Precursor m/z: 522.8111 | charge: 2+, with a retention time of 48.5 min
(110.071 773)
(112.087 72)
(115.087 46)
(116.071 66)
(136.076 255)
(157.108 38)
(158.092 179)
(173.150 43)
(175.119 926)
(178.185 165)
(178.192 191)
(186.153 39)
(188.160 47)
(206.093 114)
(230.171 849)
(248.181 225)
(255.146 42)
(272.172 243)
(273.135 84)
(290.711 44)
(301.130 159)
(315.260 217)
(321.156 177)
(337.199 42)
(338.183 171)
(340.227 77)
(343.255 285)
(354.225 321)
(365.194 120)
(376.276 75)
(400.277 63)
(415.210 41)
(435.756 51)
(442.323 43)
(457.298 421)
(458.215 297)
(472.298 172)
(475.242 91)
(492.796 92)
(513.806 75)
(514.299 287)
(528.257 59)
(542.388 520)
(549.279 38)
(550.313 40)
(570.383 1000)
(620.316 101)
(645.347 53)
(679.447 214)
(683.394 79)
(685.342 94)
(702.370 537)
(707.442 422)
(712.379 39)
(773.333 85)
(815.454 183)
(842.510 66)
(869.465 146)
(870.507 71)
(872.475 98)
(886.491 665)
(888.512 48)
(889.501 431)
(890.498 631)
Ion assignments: 175.119 = y1, 338.183 = y2, 475.242 = y3, 645.347 = y5, 702.370 = y6, 343.255 = b1, 400.277 = b2, 457.298 = b3, 570.383 = b4, 707.442 = b5, 354.225 = b5^2, 870.507 = b6, 435.756 = b6^2, 157.108 = y1-H2O, 158.092 = y1-NH3, 321.156 = y2-NH3, 458.215 = y3-NH3, 685.342 = y6-NH3, 315.260 = a1, 542.388 = a4, 679.447 = a5, 842.510 = a6, 513.806 = precursor-H2O^2, 514.299 = precursor-NH3^2, 273.135 = int. HY-CO, 301.130 = int. HY, 365.194 = int. GGIH, 110.071 = imm(H), 112.087 = imm(R-NH3), 136.076 = imm(Y), 230.171 = tag ion
Top hit: [TMT6plex]-IGGIHYR - 98%
Modified residues: a TMT 6/10/11-plex tag on the N-terminus; Elemental formula: C45[13C]4H78N13[15N]O11; Intensity explained: 67%; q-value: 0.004; Source protein: Plasma membrane calcium-transporting ATPase 4 (ATP2B4, P23634); Residues: 482-488; Protein's organism: Homo sapiens; Order not shown by the fragments: none

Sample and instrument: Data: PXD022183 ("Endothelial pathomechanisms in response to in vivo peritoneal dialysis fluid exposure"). The biological source of the sample is Homo sapiens. Protease for the digest: trypsin. Fragmentation was carried out by HCD, with Q Exactive as the instrument.